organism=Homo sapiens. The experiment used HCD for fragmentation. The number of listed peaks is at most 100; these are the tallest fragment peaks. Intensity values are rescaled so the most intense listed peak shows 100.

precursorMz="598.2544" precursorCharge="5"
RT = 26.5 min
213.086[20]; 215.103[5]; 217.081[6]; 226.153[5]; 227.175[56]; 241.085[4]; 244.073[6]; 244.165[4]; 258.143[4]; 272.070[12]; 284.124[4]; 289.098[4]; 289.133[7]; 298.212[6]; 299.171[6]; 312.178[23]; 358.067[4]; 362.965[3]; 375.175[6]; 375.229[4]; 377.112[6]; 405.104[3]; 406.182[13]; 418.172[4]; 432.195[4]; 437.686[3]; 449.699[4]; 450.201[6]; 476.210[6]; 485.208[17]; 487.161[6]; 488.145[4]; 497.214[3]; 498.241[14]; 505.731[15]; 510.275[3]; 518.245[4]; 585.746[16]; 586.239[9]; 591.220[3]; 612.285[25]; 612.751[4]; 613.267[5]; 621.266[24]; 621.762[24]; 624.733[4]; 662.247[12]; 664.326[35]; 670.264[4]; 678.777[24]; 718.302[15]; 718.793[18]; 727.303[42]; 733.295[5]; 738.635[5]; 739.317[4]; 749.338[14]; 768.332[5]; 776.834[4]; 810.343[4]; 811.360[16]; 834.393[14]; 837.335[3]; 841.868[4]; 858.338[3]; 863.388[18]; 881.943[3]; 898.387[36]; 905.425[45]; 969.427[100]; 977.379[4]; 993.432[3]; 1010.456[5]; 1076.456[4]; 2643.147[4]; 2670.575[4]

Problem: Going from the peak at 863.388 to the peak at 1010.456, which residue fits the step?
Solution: Measured gap 147.068 versus residue mass 147.068: a match to phenylalanine (F).

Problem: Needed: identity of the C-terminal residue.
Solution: R, that is, arginine.

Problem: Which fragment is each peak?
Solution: 312.178 -> y2 +HR | 498.241 -> y4 +GE | 612.285 -> y5 +N | 749.338 -> y6 +H | 375.175 -> y6^2+ | 863.388 -> y7 +N | 432.195 -> y7^2+ | 1010.456 -> y8 +F | 505.731 -> y8^2+ | 585.746 -> y9^2+ +C[Carbamidomethyl] | 621.266 -> y10^2+ +A | 678.777 -> y11^2+ +D | 727.303 -> y12^2+ +P | 485.208 -> y12^3+ | 776.834 -> y13^2+ +V | 738.635 -> y18^3+ | 299.171 -> b3 +GIQ | 718.302 -> b12^2+ | 993.432 -> y8-NH3 | 497.214 -> y8-NH3^2+ | 612.751 -> y10-NH3^2+ | 670.264 -> y11-NH3^2+ | 718.793 -> y12-NH3^2+ | 768.332 -> y13-NH3^2+ | 213.086 -> internal PD | 215.103 -> internal DV | 217.081 -> internal TD | 258.143 -> internal KE | 284.124 -> internal PDA | 289.098 -> internal QC[Carbamidomethyl] | 289.133 -> internal C[Carbamidomethyl]K | 377.112 -> internal C[Carbamidomethyl]TD | 405.104 -> internal DEC[Carbamidomethyl] | 418.172 -> internal EC[Carbamidomethyl]K | 591.220 -> internal PDAC[Carbamidomethyl]F

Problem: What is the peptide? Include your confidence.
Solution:
  GIQC[Carbamidomethyl]TDVDEC[Carbamidomethyl]KEVPDAC[Carbamidomethyl]FNHNGEHR 99%

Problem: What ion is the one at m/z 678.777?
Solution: Peak m/z 678.777 -> y11^2+: the last 11 residues (DACFNHNGEHR), charge 2+.

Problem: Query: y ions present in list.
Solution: y2, y4, y5, y6, y7, y8, y9, y10, y11, y12, y13 and y18.

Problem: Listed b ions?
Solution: b3 and b12.